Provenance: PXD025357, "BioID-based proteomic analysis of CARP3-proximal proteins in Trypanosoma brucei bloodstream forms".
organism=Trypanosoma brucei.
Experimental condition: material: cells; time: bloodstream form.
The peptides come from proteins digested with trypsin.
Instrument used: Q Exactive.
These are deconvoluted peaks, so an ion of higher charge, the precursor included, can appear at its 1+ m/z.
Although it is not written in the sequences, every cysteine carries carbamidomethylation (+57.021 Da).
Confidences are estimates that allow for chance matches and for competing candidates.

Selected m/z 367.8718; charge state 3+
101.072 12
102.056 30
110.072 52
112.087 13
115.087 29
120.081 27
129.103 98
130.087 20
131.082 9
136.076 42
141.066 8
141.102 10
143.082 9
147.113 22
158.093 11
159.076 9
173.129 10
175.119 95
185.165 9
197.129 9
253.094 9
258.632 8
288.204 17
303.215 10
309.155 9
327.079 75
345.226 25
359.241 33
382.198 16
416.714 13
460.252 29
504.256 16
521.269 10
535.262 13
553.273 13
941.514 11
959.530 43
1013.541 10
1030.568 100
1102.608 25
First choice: RLEESLQAR (long shot, 25%); else RLPSSASDIR (long shot, 20%)
Another sequence also explains some of the peaks.
Observed mass: 1100.594 Da
Fragment annotation for the leading candidate: 175.119 y1; 416.714 y7^2; 158.093 y1-NH3; 101.072 Imm-Q; 102.056 Imm-E; 112.087 Imm-R-NH3